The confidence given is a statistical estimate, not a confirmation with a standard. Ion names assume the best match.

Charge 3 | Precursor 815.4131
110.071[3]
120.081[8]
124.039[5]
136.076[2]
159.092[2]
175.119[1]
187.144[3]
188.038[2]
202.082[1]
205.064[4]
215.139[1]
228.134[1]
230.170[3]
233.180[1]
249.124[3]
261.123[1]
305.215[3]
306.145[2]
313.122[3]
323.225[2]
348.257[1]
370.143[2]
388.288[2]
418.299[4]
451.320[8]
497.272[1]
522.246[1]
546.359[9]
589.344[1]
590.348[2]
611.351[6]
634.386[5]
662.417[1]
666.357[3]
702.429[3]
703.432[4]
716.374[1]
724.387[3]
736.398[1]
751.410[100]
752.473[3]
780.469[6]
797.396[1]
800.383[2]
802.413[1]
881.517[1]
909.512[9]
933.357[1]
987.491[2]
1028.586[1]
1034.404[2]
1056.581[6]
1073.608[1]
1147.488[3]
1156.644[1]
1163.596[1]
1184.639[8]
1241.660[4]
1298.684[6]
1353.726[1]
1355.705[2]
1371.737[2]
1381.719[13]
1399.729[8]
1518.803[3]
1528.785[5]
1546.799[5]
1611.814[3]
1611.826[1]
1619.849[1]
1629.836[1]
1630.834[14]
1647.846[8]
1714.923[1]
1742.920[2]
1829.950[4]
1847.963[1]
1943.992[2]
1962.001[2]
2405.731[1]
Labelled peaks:
313.12	y2 +M[Oxidation]F
370.14	y3 +G
418.30	b1 +[TMTpro]-L
546.36	b2 +Q
780.47	b4 +PH
909.51	b5 +E
1056.58	b6 +F
1184.64	b7 +Q
1241.66	b8 +G
1298.68	b9 +G
1399.73	b10 +T
1546.80	b11 +F
1647.85	b12 +T
1847.96	b14 +IS
1962.00	b15 +N
249.12	y2-CH4SO
306.15	y3-CH4SO
1381.72	b10-H2O
1528.79	b11-H2O
1629.84	b12-H2O
1630.83	b12-NH3
1742.92	b13-H2O
1829.95	b14-H2O
1943.99	b15-H2O
752.47	a4
881.52	a5
1028.59	a6
1156.64	a7
1371.74	a10
1518.80	a11
1619.85	a12
110.07	Imm-H
120.08	Imm-F
305.22	intact tag
Possible identities:
1. [TMTpro]-LQPHEFQGGTFTISNLGM[Oxidation]F (firm)
Formula: C105[13C]7H167N25[15N]2O32S; Calculated mass: 2443.2167 Da; Precursor mass error: +0.3 ppm; Matched intensity: 43%; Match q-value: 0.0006; Taxon: Rattus norvegicus; Peptide ends: one end was not made by the enzyme; Residues whose order the peaks leave open: P3-H4, I13-S14, M18-F19

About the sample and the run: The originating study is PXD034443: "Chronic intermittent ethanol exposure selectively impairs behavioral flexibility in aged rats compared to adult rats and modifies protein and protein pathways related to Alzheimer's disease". The sample under study is from Rattus norvegicus. Sample conditions: material: hippocampus; time: young adult (8 weeks old at start); tmt mix: ethanol gavage and water gavage rats; fraction: 7. enzyme=trypsin. MS used: Q Exactive HF.